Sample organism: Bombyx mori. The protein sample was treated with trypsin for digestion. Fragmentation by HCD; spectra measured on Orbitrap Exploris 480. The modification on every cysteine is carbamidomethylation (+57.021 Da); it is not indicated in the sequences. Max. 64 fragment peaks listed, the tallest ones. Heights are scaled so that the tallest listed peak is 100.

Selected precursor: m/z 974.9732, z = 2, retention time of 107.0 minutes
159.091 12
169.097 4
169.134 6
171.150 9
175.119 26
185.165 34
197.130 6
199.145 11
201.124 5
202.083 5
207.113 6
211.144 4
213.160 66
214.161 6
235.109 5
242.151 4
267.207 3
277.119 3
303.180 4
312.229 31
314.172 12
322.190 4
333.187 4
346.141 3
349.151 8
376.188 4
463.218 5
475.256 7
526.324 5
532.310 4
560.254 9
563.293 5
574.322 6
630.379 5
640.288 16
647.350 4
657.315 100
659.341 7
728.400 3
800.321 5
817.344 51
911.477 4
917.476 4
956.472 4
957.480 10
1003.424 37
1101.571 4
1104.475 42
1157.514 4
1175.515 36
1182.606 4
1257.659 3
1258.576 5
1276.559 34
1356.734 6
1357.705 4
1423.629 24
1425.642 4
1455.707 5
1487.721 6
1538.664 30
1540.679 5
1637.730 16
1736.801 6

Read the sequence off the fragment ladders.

The 2+ precursor ion, m/z 974.9732, has neutral mass 1947.932 Da.

In the y series, reading runs from the C-terminus and begins at water plus a proton (19.018):
y1 175.119: +156.101 = R
y2 303.180: +128.061 = Q
y ion 657.315: +354.135 = a stretch that the mass alone does not identify
y ion 817.344: +160.029 = C(+57.02)
y ion 1003.424: +186.080 = W
y ion 1104.475: +101.051 = T
y ion 1175.515: +71.040 = A
y ion 1276.559: +101.044 = T
y ion 1423.629: +147.070 = F
y ion 1538.664: +115.035 = D
y ion 1637.730: +99.066 = V
y ion 1736.801: +99.071 = V
What is left from the last y ion to MH+: 212.14 = a gap (could be L/I + V, in either order)

Take a proton (1.007) as the start and read the b series from the N-terminus:
b2 213.160: +212.153 = a gap (could be L/I + V, in either order)
b3 312.229: +99.069 = V
b5 526.324: +214.095 = a gap (could be D + V, in either order)

Partial sequence: {212.153}VVDFTATWC{354.135}QR.

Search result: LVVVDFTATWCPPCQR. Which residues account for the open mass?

- LV: calculated 212.152, observed 212.153
- PPC(+57.02): calculated 354.136, observed 354.135
The peptide's calculated mass is 1947.934 Da.

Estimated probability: 0.99
Ion assignments: 175.119 -> y1 +R, 303.180 -> y2 +Q, 657.315 -> y5 +PPC, 817.344 -> y6 +C, 1003.424 -> y7 +W, 1104.475 -> y8 +T, 1175.515 -> y9 +A, 1276.559 -> y10 +T, 1423.629 -> y11 +F, 1538.664 -> y12 +D, 1637.730 -> y13 +V, 1736.801 -> y14 +V, 213.160 -> b2 +LV, 312.229 -> b3 +V, 526.324 -> b5 +VD, 640.288 -> y5-NH3, 800.321 -> y6-NH3, 185.165 -> a2, 171.150 -> int VV-CO, 199.145 -> int VV, 314.172 -> int VVD, 463.218 -> int VDFT, 159.091 -> immonium W, 214.161 -> b2 M+1